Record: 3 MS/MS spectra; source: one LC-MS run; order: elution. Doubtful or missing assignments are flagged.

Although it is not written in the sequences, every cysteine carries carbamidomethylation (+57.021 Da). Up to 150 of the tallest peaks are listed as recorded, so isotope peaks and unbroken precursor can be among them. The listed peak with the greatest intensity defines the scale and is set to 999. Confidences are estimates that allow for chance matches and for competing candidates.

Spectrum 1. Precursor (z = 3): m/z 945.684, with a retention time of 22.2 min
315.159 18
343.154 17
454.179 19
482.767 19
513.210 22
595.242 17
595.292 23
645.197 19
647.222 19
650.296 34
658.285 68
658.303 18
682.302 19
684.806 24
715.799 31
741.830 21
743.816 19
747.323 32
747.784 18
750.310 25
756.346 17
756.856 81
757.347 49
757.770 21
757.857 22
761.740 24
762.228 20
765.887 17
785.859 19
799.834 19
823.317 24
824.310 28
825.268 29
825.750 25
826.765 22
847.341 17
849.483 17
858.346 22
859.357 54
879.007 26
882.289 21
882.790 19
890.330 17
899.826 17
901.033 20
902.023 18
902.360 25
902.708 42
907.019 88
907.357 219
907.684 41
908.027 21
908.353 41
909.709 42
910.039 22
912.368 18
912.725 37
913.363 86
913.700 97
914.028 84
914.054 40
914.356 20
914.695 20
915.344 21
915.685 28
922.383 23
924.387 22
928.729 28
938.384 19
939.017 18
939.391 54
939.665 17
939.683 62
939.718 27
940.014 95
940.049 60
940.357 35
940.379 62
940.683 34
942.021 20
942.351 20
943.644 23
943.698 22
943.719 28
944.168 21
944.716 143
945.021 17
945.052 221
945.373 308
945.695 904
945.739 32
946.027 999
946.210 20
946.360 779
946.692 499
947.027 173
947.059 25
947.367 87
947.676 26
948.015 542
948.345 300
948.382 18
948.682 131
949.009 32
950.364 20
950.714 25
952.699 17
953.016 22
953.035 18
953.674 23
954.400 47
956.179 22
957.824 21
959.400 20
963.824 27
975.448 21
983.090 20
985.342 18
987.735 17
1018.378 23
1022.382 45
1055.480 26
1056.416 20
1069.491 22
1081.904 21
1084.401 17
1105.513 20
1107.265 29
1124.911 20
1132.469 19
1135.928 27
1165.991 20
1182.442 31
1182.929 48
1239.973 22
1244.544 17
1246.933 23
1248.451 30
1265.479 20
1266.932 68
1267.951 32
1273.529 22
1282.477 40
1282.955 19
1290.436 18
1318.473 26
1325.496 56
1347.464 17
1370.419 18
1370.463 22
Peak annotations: 747.323 (y6); 907.357 (y7); 454.179 (y7^2); 1022.382 (y8); 1290.436 (y10); 825.268 (y13^2); 882.289 (y14^2); 1182.442 (y19^2); 1246.933 (y20^2); 1282.477 (y21^2); 343.154 (b4); 959.400 (b9); 658.285 (b12^2); 715.799 (b13^2); 1266.932 (b22^2); 890.330 (y7-17); 1055.480 (b10-17); 858.346 (b16-98^2); 939.683 (prec-18^3); 882.790 (y14^2 iso1); 908.353 (y7 iso1); 940.014 (prec-18^3 iso1); 940.357 (prec-18^3 iso2); 940.683 (prec-18^3 iso3)
Top candidate: EAAAESDRELNEDDS[Phospho]TDCDDDVQR
Probability: 80%
Alternatives: EAAAESDRELNEDDST[Phospho]DCDDDVQR (prob. 15%)
These differ only in where the modification sits.

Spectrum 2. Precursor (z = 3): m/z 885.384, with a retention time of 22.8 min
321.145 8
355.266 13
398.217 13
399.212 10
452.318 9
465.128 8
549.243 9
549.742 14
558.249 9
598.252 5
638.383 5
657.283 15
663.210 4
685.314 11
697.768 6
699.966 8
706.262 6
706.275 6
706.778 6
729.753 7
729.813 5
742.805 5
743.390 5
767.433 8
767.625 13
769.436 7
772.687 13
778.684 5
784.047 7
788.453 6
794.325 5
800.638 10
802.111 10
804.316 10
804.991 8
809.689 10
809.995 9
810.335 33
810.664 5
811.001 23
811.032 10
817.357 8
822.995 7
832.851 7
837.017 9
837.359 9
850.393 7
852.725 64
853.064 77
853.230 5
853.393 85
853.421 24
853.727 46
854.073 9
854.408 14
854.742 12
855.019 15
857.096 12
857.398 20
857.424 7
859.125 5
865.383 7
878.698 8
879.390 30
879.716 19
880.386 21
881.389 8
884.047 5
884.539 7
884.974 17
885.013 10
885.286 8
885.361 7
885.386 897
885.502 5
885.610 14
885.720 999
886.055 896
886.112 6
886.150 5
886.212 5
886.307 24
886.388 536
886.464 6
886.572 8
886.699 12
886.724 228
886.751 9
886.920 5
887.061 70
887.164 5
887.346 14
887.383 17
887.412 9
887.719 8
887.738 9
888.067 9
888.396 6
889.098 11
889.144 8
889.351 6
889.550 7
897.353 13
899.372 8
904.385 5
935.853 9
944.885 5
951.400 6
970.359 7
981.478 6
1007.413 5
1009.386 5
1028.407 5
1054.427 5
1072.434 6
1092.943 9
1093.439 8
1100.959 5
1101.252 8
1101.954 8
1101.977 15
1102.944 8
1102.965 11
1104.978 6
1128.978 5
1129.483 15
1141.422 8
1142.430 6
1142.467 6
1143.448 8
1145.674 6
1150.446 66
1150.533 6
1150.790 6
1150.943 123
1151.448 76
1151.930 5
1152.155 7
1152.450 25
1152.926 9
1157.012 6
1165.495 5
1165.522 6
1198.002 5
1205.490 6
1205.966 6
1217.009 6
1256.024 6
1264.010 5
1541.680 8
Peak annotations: 398.217 (y3); 857.398 (y7); 558.249 (y9^2); 706.275 (y11^2); 1150.446 (y19^2); 809.995 (y20^3); 355.266 (b3); 452.318 (b4); 638.383 (b6); 767.433 (b7); 899.372 (b15^2); 1007.413 (b17^2); 1128.978 (b19^2); 549.243 (y9-18^2); 549.742 (y9-17^2); 657.283 (y11-98^2); 697.768 (y11-17^2); 935.853 (y15-17^2); 1141.422 (y19-18^2); 1165.495 (y20-98^2); 1205.490 (y20-18^2); 1205.966 (y20-17^2); 850.393 (b15-98^2); 852.725 (prec-98^3); 879.390 (prec-18^3); 885.386 (prec^3); 706.778 (y11^2 iso1); 853.064 (prec-98^3 iso1); 853.393 (prec-98^3 iso2); 853.727 (prec-98^3 iso3); 885.720 (prec^3 iso1); 886.055 (prec^3 iso2); 1150.943 (y19^2 iso1); 1151.448 (y19^2 iso2)
Top candidate: LLKPGEEPSEYT[Phospho]DEEDTKDHNK
Probability: 80%
Alternatives: LLKPGEEPSEY[Phospho]TDEEDTKDHNK (prob. 5%); something else (prob. 15%)
These differ only in where the modification sits.

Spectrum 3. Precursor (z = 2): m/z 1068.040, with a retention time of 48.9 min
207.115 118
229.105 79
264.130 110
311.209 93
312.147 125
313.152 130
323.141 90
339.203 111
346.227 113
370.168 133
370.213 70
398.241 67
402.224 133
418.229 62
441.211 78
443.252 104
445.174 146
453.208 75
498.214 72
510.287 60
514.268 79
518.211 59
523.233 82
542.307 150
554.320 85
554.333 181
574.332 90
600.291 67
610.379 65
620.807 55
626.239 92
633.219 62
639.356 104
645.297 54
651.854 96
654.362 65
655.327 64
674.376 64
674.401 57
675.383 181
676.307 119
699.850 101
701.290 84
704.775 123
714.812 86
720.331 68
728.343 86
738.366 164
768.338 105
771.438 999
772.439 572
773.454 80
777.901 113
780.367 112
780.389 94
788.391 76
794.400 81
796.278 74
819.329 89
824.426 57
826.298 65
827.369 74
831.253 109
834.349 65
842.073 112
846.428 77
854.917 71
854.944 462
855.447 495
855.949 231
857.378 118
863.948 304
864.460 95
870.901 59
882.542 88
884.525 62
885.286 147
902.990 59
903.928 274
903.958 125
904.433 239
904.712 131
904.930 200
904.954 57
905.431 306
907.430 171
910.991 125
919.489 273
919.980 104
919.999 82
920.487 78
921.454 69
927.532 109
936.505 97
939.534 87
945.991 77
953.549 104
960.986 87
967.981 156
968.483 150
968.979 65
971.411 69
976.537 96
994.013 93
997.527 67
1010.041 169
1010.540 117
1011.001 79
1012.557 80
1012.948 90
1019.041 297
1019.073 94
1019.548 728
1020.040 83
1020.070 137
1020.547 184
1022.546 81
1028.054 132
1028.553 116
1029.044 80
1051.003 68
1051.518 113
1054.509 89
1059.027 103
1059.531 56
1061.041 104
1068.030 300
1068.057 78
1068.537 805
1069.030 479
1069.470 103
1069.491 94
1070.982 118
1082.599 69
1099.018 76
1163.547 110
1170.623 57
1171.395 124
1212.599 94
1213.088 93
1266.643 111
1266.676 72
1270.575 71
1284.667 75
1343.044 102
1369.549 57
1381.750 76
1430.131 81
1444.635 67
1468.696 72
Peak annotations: 674.376 (y6); 771.438 (y7); 884.525 (y8); 1051.518 (y9); 1468.696 (y13); 903.928 (y17^2); 967.981 (y18^2); 554.333 (b6); 953.549 (y9-98); 1082.599 (y10-98); 1163.547 (y10-17); 777.901 (y15-98^2); 854.944 (y17-98^2); 311.209 (b3-18); 1266.676 (b13-98); 1019.041 (prec-98^2); 1059.027 (prec-18^2); 339.203 (internal PGAL); 772.439 (y7 iso1); 855.447 (y17-98^2 iso1); 855.949 (y17-98^2 iso2); 904.433 (y17^2 iso1); 904.930 (y17^2 iso2); 905.431 (y17^2 iso3); 968.483 (y18^2 iso1); 968.979 (y18^2 iso2); 1059.531 (prec-18^2 iso1)
Top candidate: SLKPGALSNSES[Phospho]IPTIDGLR
Probability: 85%
Alternatives: something else (prob. 15%)

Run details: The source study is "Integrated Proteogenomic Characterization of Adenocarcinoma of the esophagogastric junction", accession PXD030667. The material is from Homo sapiens. Digested with trypsin. Instrument for these spectra: autoflex.